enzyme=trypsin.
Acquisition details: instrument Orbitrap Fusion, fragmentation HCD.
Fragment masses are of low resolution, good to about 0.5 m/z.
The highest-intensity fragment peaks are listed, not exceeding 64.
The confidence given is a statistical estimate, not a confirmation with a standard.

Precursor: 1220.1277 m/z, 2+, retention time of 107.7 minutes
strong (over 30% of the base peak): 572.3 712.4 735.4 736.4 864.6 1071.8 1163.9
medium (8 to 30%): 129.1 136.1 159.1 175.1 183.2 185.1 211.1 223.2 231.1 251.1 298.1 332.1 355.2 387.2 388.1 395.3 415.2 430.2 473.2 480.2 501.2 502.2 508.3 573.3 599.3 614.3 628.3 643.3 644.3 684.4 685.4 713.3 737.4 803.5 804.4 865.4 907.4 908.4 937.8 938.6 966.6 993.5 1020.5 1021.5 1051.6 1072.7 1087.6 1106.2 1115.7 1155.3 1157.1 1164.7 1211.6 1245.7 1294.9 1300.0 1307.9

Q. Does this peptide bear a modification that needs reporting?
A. The answer is no.

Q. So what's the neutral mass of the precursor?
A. Multiplying (m/z − 1.00728) by 2 gives a neutral mass of 2438.241 Da.

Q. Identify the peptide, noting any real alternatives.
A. IPSPIGFPSGPQQLLGDPFQGMR
Match probability: 0.99
Not ruled out: none

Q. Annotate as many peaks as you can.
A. y1 175.1; a2 183.2; b2 211.1; b3 298.1; b4 395.3; y4-H2O 473.2; b5 508.3; a7 684.4; b7 712.4; b7 M+1 713.3; y6 735.4; y6 M+1 736.4; y16++ 864.6; y8 907.4; y8 M+1 908.4; y18++ 966.6; y9 1020.5; y9 M+1 1021.5; y20++ 1071.8; y22++ 1163.9

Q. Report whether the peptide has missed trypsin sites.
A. No.

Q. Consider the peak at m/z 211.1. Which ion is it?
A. m/z 211.1 represents b2, namely the first 2 residues (IP), charge 1+.

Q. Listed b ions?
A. b2, b3, b4, b5 and b7.